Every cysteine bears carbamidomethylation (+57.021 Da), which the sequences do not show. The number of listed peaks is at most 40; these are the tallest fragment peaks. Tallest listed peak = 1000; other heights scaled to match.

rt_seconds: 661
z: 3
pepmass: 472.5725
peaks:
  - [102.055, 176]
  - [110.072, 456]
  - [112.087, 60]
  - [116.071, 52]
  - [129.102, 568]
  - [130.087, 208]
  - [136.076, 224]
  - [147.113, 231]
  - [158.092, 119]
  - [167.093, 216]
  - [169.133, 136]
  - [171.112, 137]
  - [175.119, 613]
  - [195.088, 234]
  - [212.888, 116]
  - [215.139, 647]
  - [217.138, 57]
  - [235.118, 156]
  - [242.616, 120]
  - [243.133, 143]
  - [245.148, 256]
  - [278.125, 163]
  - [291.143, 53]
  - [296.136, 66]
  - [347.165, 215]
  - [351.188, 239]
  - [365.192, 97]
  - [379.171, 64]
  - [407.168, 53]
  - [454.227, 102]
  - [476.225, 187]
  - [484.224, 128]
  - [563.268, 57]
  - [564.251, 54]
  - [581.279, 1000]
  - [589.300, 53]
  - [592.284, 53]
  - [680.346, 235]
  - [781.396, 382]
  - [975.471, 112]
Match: IEPTGHTVPHGDR (high)
PTMs: none | Formula: C60H94N20O20 | Calculated monoisotopic mass: 1414.6953 Da | Matched intensity: 66% | Backbone bonds with an ion: 8 of 12 | Source protein: Valine--tRNA ligase (valS, A0A1I7NEK1) | Residues: 372-384 | Observed mass: 1414.696 Da | Order not shown by the fragments: I1-E2, P3-T4, G5-H6, G11-D12
Annotation:
| m/z | ion |
|---|---|
| 581.28 | y5 |
| 215.14 | a2 |
| 175.12 | y1 |
| 110.07 | immonium H |
| 781.40 | y7 |
| 680.35 | y6 |
| 195.09 | internal GH |
| 167.09 | internal GH-CO |
| 347.17 | y3 |
| 102.06 | immonium E |
| 278.13 | internal TGH-H2O |
| 235.12 | internal PH |
| 243.13 | b2 |
| 484.22 | y4 |
| 242.62 | y4++ |
| 158.09 | y1-NH3 |
| 975.47 | y9 |
| 296.14 | internal TGH |
| 112.09 | immonium R-NH3 |
| 563.27 | y5-H2O |
| 564.25 | y5-NH3 |
| 407.17 | internal PHGD |
| 291.14 | y5++ |

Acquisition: The analysed material came from Hyphomicrobium sp. MC8b. Recorded for this sample: strain: MC8b; material: cells; medium: mineral minimal medium; time: exponential phase; genome: PRJEB40967. Enzyme used for proteolysis: trypsin. What were the spectra measured on? Q Exactive HF.